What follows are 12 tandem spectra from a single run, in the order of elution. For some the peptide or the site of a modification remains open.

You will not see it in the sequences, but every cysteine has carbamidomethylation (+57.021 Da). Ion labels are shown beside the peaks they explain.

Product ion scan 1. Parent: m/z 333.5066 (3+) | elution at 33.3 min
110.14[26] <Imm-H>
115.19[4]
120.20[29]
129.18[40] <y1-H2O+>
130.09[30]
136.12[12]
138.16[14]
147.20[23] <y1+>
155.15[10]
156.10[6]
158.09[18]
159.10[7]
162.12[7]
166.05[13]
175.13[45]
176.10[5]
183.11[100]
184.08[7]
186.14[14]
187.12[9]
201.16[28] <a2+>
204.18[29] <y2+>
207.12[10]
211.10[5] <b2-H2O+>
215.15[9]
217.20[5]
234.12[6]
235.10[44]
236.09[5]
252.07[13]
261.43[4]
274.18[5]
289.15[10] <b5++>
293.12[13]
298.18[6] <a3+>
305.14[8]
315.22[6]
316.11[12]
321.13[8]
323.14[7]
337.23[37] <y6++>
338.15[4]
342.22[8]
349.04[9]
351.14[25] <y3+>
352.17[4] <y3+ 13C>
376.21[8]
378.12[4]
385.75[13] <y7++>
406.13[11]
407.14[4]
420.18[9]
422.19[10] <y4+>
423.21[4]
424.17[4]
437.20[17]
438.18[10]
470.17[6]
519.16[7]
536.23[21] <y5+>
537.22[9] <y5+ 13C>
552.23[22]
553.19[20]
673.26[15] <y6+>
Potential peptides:
1. EVPHNAFGK 0.99
Chemical formula: C45H67N13O13 | Bonds covered: 7 of 8

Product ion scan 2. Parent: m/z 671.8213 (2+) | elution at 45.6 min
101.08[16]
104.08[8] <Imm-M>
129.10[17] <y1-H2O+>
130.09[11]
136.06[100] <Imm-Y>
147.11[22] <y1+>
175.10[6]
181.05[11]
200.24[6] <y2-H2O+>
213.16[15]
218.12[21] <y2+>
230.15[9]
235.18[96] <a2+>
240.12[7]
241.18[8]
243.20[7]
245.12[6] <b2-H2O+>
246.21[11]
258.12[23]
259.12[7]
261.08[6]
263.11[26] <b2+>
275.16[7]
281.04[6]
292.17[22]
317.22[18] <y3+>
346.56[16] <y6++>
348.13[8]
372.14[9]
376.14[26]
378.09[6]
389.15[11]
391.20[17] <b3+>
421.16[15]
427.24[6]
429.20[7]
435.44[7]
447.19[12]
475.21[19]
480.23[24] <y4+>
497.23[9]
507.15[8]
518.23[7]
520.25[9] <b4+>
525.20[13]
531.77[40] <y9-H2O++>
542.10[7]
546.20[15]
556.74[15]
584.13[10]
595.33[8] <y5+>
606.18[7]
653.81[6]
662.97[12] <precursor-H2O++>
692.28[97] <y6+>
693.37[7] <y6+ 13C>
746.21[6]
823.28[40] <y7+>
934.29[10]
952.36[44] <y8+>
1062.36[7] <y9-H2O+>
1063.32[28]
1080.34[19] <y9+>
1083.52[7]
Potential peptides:
1. VYQEMPDYVAK 0.99
Chemical formula: C61H91N13O19S | Bonds covered: 9 of 10

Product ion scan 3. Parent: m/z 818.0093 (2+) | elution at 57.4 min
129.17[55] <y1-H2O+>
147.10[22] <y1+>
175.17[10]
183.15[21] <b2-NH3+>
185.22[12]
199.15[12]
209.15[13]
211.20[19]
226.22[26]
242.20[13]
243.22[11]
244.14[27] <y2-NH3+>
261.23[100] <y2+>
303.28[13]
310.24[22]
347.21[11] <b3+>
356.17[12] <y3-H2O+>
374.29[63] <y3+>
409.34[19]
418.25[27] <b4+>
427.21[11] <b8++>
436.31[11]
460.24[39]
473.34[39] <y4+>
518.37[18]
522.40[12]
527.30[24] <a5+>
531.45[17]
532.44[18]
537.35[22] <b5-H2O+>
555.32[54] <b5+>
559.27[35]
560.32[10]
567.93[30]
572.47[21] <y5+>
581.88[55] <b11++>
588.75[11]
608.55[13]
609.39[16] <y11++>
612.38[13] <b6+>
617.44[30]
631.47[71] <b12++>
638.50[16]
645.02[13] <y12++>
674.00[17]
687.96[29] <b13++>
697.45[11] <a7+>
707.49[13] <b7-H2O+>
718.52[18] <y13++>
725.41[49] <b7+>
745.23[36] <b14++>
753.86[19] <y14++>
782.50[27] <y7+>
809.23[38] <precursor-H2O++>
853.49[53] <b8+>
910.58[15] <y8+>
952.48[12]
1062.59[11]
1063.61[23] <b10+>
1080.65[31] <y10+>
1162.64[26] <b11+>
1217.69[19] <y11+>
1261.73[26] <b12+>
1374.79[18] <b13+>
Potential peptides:
1. KAFAHGLKPIVVINK 0.99
Chemical formula: C78H131N21O17 | Bonds covered: 13 of 14

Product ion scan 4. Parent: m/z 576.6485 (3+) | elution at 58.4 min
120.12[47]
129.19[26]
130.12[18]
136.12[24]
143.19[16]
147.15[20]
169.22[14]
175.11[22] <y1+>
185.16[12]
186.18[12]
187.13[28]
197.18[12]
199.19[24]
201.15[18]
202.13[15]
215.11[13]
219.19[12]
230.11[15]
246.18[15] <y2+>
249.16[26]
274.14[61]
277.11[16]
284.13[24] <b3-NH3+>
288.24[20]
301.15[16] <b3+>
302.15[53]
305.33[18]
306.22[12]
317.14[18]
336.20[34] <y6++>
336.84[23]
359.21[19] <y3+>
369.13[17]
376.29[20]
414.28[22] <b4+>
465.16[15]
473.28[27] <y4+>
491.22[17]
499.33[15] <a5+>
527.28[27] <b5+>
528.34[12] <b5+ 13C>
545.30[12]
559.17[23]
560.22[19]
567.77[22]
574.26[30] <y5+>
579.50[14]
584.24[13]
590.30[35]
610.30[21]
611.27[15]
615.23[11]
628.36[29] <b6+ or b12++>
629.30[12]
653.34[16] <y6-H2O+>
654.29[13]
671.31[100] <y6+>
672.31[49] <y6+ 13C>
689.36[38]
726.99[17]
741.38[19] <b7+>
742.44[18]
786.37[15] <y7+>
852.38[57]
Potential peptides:
1. KGDIITLSNDPTNLAR 0.99
Chemical formula: C73H126N22O26 | Bonds covered: 11 of 15

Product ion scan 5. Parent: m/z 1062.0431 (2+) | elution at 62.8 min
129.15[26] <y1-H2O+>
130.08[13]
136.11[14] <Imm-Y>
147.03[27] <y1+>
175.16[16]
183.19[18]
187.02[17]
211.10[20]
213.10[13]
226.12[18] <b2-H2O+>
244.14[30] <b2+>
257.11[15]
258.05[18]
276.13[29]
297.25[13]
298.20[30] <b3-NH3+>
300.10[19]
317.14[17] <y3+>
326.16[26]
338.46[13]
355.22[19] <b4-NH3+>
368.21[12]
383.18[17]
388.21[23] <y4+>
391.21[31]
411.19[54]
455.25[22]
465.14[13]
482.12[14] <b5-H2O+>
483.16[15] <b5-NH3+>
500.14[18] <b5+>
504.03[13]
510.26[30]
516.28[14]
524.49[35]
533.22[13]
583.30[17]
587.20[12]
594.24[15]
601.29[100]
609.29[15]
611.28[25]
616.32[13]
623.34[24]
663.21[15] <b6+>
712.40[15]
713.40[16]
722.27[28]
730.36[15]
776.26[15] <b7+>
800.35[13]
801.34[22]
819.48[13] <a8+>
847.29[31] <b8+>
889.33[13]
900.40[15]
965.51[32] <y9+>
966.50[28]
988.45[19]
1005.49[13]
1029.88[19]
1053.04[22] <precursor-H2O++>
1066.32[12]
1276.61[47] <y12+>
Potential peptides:
1. DKAGQYLAPITGNNYEAGLK 0.99
Chemical formula: C94H147N25O31 | Bonds covered: 9 of 19

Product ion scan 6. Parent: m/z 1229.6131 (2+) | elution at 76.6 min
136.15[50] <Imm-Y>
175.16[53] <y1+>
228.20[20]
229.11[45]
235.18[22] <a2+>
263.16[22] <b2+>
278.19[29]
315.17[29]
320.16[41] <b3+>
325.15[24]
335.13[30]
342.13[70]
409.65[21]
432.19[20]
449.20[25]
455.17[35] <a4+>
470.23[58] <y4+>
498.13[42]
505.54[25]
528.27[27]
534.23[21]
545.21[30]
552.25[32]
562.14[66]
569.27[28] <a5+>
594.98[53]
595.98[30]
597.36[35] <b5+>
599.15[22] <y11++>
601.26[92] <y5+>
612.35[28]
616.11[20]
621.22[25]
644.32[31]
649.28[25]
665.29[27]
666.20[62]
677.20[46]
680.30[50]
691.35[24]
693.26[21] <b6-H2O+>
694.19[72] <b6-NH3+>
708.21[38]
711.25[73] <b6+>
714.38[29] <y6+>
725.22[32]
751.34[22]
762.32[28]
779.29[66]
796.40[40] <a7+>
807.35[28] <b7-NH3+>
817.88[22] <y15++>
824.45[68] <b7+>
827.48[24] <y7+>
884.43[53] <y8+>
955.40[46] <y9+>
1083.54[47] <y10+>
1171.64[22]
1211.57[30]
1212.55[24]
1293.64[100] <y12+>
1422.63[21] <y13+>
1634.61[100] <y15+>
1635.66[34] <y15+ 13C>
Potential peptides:
1. VYGYNNIPDEPIQAGLIMGTHR 0.99
Chemical formula: C109H168N30O33S | Bonds covered: 16 of 21

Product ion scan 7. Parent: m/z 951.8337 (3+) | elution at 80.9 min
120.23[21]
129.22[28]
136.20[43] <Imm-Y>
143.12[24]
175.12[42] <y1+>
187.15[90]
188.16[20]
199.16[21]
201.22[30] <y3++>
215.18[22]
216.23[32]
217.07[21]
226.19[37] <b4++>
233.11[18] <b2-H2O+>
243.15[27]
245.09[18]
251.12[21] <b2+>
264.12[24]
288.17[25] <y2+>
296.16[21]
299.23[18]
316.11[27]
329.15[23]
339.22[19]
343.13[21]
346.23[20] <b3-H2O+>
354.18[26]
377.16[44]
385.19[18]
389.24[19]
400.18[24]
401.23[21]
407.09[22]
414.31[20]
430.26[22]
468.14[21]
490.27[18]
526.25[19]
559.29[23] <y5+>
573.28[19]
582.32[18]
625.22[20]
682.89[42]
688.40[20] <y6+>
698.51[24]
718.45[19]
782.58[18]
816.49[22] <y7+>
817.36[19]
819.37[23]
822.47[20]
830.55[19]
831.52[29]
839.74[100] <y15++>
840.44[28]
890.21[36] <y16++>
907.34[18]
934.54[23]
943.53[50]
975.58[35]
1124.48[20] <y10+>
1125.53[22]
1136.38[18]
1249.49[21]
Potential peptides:
1. YSISQLAAAGLTPQQSLGNHQEASLLR 0.60
2. YSLSQLAAAGLTPQQSLGNHQEASLLR 0.30

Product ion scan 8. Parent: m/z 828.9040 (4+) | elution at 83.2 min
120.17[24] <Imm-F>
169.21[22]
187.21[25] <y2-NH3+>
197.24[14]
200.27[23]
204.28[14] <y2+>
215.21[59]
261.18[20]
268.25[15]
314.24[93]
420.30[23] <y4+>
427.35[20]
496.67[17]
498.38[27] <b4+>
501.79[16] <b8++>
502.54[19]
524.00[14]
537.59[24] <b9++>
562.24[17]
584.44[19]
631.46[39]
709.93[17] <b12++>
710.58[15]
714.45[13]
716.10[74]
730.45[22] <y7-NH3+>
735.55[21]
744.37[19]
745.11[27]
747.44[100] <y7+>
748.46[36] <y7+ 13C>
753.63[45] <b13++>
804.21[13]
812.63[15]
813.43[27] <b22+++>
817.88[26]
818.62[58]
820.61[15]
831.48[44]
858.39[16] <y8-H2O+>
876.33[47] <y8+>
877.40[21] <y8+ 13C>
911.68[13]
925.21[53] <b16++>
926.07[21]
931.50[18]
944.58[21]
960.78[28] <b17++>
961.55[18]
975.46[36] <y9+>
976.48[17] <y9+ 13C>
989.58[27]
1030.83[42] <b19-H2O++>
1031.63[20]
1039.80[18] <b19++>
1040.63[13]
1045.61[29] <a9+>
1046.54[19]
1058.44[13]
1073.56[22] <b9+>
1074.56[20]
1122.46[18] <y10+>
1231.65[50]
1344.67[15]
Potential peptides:
1. RLIDYGFHAPTM(+15.99)SFPVAGTLM(+15.99)VEPTESEGK 0.99
Chemical formula: C147H226N36O47S2 | Bonds covered: 14 of 29

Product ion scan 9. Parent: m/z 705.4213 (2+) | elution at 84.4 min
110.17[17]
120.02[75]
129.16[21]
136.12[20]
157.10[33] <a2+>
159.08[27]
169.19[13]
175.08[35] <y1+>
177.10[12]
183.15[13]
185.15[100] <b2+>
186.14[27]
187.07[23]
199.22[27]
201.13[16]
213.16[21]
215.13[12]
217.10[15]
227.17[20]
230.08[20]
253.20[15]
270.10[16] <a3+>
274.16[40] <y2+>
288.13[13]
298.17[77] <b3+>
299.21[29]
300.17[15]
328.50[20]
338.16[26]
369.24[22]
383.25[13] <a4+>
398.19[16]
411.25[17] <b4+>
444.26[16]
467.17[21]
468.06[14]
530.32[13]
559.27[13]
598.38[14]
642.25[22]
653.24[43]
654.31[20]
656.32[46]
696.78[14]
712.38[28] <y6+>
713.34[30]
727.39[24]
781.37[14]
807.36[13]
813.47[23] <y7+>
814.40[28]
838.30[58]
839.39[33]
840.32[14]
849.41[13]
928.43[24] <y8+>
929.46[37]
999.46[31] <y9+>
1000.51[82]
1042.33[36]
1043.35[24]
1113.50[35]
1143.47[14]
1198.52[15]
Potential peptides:
1. ALLLADTPLIDVR 0.99
Chemical formula: C64H112N16O19 | Bonds covered: 8 of 12

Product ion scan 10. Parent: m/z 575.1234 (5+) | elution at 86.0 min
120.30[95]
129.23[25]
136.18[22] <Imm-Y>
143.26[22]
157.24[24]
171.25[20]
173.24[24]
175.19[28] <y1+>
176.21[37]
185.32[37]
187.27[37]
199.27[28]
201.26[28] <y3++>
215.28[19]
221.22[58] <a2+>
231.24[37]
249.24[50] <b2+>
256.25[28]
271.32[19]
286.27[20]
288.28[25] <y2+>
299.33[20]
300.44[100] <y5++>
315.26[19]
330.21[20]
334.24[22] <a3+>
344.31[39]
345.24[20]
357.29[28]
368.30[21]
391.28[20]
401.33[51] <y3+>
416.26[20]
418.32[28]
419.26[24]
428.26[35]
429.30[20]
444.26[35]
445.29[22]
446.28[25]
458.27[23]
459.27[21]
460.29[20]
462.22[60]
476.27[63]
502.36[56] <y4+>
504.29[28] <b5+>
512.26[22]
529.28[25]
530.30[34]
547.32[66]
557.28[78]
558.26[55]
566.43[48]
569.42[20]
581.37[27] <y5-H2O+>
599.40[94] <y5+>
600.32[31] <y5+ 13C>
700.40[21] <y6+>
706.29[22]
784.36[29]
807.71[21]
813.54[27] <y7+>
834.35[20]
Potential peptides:
1. FTIAASFGNVHGVYKPGNVVLTPTILR 0.90
Chemical formula: C134H211N35O35 | Bonds covered: 9 of 26

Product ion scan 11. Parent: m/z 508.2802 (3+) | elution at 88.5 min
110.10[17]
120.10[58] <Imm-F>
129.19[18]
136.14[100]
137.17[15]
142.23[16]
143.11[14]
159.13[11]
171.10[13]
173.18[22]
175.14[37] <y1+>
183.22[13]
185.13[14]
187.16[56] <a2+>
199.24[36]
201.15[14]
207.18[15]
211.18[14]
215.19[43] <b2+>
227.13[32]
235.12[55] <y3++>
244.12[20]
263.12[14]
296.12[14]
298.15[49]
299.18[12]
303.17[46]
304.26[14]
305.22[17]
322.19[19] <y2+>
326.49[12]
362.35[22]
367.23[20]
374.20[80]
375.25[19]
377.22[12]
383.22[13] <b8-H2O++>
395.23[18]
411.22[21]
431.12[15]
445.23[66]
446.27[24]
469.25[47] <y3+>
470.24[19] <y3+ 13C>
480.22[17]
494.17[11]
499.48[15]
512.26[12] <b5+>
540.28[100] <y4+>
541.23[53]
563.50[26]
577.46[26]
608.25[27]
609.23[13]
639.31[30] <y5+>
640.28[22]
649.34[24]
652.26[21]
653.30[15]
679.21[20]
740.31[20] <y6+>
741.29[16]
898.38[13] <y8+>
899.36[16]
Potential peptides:
1. ITPEALSATVAFFR 0.99
Chemical formula: C71H111N17O20 | Bonds covered: 9 of 13

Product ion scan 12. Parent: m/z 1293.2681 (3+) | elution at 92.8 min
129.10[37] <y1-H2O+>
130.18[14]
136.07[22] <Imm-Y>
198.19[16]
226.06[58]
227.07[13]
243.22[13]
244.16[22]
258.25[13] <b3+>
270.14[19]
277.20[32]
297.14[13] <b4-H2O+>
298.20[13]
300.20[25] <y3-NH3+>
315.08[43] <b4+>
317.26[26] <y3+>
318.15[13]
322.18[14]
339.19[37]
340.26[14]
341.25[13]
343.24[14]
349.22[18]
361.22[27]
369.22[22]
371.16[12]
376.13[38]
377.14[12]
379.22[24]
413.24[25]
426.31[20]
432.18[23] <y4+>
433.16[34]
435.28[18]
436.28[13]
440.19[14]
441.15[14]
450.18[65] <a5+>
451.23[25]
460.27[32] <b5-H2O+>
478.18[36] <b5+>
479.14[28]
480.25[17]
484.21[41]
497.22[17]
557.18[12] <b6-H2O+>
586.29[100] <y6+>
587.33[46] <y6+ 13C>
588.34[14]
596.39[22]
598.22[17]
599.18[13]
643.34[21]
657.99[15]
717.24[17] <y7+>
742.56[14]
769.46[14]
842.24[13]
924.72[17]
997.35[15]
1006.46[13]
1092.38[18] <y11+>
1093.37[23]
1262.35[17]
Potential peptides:
1. TGVGYPQLSAVIECADAAHGLGGM(+15.99)IVSDGGCTMPGDVAK 0.60

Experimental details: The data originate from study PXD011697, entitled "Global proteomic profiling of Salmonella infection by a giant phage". The analysed material came from Salmonella phage SPN3US. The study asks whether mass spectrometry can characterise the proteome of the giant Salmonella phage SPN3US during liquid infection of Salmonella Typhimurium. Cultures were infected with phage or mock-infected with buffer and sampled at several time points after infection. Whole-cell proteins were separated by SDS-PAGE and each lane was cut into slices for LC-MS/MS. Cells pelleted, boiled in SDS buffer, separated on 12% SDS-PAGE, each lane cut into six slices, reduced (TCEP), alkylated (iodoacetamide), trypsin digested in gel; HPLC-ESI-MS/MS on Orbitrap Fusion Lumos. Recorded for this sample: material: cells; medium: M9CA medium with glucose. Proteolytic enzyme: trypsin. Instrument: Orbitrap Fusion Lumos. Fragment m/z values are accurate only to about 0.5.